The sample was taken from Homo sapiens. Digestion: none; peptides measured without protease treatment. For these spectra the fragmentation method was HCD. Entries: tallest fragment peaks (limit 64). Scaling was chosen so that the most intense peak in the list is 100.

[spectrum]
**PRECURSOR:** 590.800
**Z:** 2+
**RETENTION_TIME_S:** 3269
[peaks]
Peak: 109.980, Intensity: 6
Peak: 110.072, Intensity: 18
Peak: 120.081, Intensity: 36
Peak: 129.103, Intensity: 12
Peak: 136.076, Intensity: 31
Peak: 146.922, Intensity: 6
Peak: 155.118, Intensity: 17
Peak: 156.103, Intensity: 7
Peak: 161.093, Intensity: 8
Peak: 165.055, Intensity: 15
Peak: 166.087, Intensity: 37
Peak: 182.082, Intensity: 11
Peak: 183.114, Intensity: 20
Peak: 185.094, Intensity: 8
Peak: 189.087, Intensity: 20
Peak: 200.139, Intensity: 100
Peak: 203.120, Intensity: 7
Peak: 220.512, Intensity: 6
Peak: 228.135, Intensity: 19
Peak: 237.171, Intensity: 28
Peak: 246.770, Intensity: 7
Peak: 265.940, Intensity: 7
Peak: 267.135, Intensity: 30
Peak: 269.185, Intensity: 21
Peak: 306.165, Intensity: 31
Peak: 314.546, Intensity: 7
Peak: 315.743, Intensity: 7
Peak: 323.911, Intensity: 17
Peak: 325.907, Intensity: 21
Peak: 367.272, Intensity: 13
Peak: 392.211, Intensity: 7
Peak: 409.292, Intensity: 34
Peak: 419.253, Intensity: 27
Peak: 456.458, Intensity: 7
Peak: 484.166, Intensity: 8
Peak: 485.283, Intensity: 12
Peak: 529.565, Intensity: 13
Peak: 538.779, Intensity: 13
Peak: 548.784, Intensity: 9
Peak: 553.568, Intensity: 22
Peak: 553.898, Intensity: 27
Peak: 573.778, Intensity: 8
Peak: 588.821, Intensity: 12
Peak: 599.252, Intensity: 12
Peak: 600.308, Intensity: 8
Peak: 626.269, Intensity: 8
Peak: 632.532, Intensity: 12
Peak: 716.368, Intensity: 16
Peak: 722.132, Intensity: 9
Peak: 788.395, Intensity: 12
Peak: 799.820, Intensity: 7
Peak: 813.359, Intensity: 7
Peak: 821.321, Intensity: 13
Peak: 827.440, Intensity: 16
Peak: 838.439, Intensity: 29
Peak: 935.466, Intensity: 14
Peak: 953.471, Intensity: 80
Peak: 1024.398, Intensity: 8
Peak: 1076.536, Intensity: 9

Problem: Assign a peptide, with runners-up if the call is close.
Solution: NLDAREKSTF (99%)

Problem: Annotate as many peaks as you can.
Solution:
y1	166.087
y2	267.135
y7	838.439
y8	953.471
b2	228.135
b7	827.440
y8-H2O	935.466
a2	200.139
AREK internal	485.283
imm F	120.081

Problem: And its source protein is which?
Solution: Bcl-2-associated transcription factor 1 (BCLAF1, Q9NYF8), residues 518 to 527.